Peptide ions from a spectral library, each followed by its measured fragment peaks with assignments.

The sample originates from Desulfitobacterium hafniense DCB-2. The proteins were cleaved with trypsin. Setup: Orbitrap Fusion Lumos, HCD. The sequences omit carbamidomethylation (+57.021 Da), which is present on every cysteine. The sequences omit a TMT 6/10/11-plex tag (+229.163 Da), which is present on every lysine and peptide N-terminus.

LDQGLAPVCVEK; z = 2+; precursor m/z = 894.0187
* 169.135 : 6 = internal-PV-CO
* 173.151 : 4
* 175.157 : 3
* 176.161 : 4
* 178.251 : 16
* 178.257 : 3
* 186.154 : 5
* 188.161 : 8
* 197.130 : 6 = internal-PV
* 230.172 : 100 = intact tag
* 232.113 : 4 = internal-VC-CO
* 244.095 : 3 = internal-DQ
* 248.645 : 4
* 260.108 : 5 = internal-VC
* 266.152 : 4
* 301.117 : 5 = internal-DQG
* 315.262 : 15 = a1
* 343.257 : 15 = b1
* 345.200 : 8
* 357.162 : 13 = internal-PVC
* 360.284 : 3
* 376.279 : 34 = y1
* 386.300 : 4
* 456.231 : 4 = internal-PVCV
* 458.285 : 54 = b2
* 475.312 : 4
* 487.312 : 4 = y2-H2O
* 496.283 : 11
* 505.322 : 20 = y2
* 558.349 : 7 = a3
* 572.329 : 3
* 586.344 : 16 = b3
* 604.391 : 9 = y3
* 615.370 : 4 = a4
* 643.366 : 43 = b4
* 728.456 : 29 = a5
* 756.451 : 37 = b5
* 764.423 : 17 = y4
* 799.493 : 8 = a6
* 803.420 : 4
* 805.427 : 4
* 806.429 : 4
* 827.489 : 34 = b6
* 863.493 : 4 = y5
* 924.541 : 4 = b7
* 960.545 : 32 = y6
* 961.548 : 40
* 996.616 : 3
* 1023.611 : 4 = b8
* 1024.614 : 7
* 1031.583 : 12 = y7
* 1032.586 : 14 = y7 isotope
* 1061.501 : 3
* 1145.671 : 4
* 1156.650 : 3
* 1183.646 : 3 = b9
* 1184.647 : 4
* 1201.687 : 3 = y9
* 1202.693 : 6
* 1313.726 : 4
* 1330.750 : 4
* 1445.777 : 4
* 1629.902 : 5
* 1632.908 : 5
Conf.: 99%

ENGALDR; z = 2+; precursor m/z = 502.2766
* 102.056 : 3 = imm E
* 110.072 : 3
* 112.088 : 5 = imm R-NH3
* 115.087 : 4
* 116.072 : 9
* 158.057 : 4
* 158.094 : 12 = y1-NH3
* 158.119 : 4
* 172.073 : 3 = internal-NG
* 173.151 : 3
* 175.114 : 3
* 175.120 : 100 = y1
* 176.161 : 3
* 178.252 : 17
* 188.130 : 2
* 188.161 : 4
* 195.078 : 2
* 200.130 : 2
* 201.125 : 2
* 230.115 : 2
* 230.172 : 44 = intact tag
* 237.169 : 2
* 238.084 : 4
* 243.111 : 6 = internal-NGA
* 246.168 : 2
* 255.111 : 3
* 273.121 : 15 = y2-NH3
* 290.148 : 5 = y2
* 331.220 : 12 = a1
* 354.146 : 2
* 359.216 : 15 = b1
* 367.128 : 3
* 376.279 : 7
* 386.206 : 3 = y3-NH3
* 388.165 : 4
* 403.233 : 2 = y3
* 418.227 : 2
* 459.242 : 2
* 460.563 : 4
* 466.565 : 2
* 473.259 : 9 = b2
* 473.331 : 5
* 484.246 : 2
* 493.271 : 5 = prec-H2O 2+
* 493.764 : 5 = prec-NH3 2+
* 530.281 : 29 = b3
* 573.323 : 21 = a4
* 584.294 : 3 = b4-NH3
* 601.318 : 54 = b4
* 628.309 : 8 = y6-NH3
* 645.335 : 18 = y6
* 686.408 : 4 = a5
* 714.403 : 11 = b5
* 756.368 : 3
* 757.446 : 4
* 774.379 : 7
* 785.384 : 2
* 812.403 : 2 = b6-NH3
* 828.390 : 6
* 829.429 : 30 = b6
* 831.400 : 5
* 845.415 : 31
* 846.415 : 38
* 848.426 : 29
Conf.: 99%

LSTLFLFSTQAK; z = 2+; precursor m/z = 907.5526
* 105.296 : 3
* 105.687 : 4
* 112.748 : 6
* 138.375 : 4
* 139.915 : 5
* 144.967 : 4
* 146.409 : 5
* 146.458 : 5
* 154.574 : 4
* 158.187 : 5
* 158.213 : 4
* 158.703 : 4
* 166.794 : 5
* 168.908 : 5
* 176.068 : 5
* 178.253 : 100
* 179.615 : 4
* 182.456 : 6
* 210.322 : 6
* 217.048 : 6
* 228.682 : 5
* 230.172 : 34 = intact tag
* 231.518 : 5
* 245.489 : 6
* 273.159 : 6
* 295.056 : 6
* 315.262 : 6 = a1
* 343.257 : 10 = b1
* 359.667 : 6
* 407.428 : 6
* 429.826 : 6
* 430.289 : 7 = b2
* 444.543 : 6
* 447.316 : 9 = y2
* 495.293 : 6
* 531.336 : 11 = b3
* 575.375 : 6 = y3
* 579.438 : 7
* 644.425 : 18 = b4
* 731.125 : 6
* 763.454 : 11 = y5
* 791.492 : 15 = b5
* 821.853 : 6
* 900.870 : 7
* 904.575 : 17 = b6
* 910.526 : 14 = y6
* 989.975 : 8
* 1051.510 : 7
* 1051.642 : 9 = b7
* 1170.676 : 7 = y8
* 1816.676 : 7
Conf.: 99%